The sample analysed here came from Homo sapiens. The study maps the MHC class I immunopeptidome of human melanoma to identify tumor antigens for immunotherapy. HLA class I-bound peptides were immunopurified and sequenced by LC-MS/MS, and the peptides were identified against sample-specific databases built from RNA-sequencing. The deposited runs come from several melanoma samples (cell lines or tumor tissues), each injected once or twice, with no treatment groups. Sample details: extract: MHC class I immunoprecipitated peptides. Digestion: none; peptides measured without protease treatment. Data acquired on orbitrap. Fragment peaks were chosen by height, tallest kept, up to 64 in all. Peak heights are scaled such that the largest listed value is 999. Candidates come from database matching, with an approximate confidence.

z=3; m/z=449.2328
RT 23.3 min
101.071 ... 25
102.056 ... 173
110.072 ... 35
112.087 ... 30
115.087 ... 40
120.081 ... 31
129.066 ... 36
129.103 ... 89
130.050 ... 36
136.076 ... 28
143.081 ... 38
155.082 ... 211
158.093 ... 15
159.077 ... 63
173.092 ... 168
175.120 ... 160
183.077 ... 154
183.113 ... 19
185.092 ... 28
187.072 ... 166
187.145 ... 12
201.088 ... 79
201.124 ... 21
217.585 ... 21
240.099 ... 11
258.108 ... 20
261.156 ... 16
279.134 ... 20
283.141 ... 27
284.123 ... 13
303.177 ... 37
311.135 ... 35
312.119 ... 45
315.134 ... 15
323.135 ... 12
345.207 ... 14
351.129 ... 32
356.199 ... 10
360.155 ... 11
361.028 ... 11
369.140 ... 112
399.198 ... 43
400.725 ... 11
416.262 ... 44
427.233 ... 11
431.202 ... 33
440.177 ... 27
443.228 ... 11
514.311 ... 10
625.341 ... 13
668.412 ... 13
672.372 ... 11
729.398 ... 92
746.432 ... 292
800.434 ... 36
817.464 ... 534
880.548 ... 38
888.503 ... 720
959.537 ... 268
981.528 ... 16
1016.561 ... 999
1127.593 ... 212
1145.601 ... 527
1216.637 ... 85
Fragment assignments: y_1 +R (175.120) | y_6(2+) (345.207) | y_7 +G (746.432) | y_8 +A (817.464) | y_9 +A (888.503) | y_10 +A (959.537) | y_11 +G (1016.561) | y_12 +E (1145.601) | y_13 +A (1216.637) | b_2 +EA (201.088) | y_1-NH3 (158.093) | y_4-NH3 (514.311) | y_7-NH3 (729.398) | y_8-NH3 (800.434) | y_8-NH3(2+) (400.725) | y_12-H2O (1127.593) | b_2-H2O (183.077) | b_3-H2O (312.119) | b_4-H2O (369.140) | b_5-H2O (440.177) | a_1 (102.056) | a_2 (173.092) | precursor-H2O(3+) (443.228) | internal-GA-CO (101.071) | internal-AA-CO (115.087) | internal-GA (129.066) | internal-AA (143.081) | internal-GT (159.077) | internal-SI-H2O (183.113) | internal-EG (187.072) | internal-SI (201.124) | internal-AEG-H2O (240.099) | internal-AEG (258.108) | imm R-NH3 (112.087)
Call: EAEGAAAGGTSIRR, 0.99
Modifications: none
Elemental formula: C53H92N20O21
Monoisotopic mass: 1344.6746 Da
Error: +1.5 ppm
Intensity explained: 85%
Cleavages seen: 9 of 13
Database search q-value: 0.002
Residues the ladder does not order: G9-R13